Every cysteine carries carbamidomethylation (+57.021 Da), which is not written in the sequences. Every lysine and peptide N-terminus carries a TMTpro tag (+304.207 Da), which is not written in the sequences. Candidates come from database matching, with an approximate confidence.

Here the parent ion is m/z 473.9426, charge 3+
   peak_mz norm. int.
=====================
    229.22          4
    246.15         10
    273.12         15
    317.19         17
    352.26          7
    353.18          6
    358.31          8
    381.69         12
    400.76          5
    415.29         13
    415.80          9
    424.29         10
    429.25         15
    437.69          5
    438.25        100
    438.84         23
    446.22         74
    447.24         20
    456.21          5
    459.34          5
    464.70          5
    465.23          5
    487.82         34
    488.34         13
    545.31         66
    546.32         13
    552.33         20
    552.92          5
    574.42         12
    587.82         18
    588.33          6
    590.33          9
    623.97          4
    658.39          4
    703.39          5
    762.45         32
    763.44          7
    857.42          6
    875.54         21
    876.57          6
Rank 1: TAIDGLVEAAR (99%)
PTMs: only the fixed ones | Elemental formula: C55[13C]7H107N15[15N]2O20 | Theoretical neutral mass: 1418.8054 Da | Error: +0.4 ppm | Share of listed intensity explained: 80% | Cleavages seen: 7 of 10 | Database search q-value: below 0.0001 | Species: Streptomyces formicae | Precursor neutral mass: 1418.806 Da | Stretches of unproven order: T1-I3, A10-R11
Assignments: 438.25 b6^2, 446.22 y4, 545.31 y5, 487.82 b7^2, 762.45 b5, 875.54 b6, 552.33 b8^2, 447.24 y4+i, 587.82 b9^2, 317.19 y3, 273.12 y5^2, 429.25 y4-NH3 or b6-H2O^2, 546.32 y5+i, 381.69 b5^2, 246.15 y2, 415.80 y8^2, 590.33 b3, 358.31 y7^2, 763.44 b5+i, 876.57 b6+i, 857.42 b6-H2O, 459.34 b2-H2O, 229.22 y2-NH3, 658.39 y6

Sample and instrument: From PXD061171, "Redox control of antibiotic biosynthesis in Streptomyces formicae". Species sampled: Streptomyces formicae. Sample conditions: material: whole-cell biomass; medium: SFM agar; time: 5 days growth. Protein digestion was performed with trypsin. The measurements used Orbitrap Eclipse as the mass spectrometer and CID for fragmentation. Fragments were measured at unit resolution, so match them within 0.5 m/z.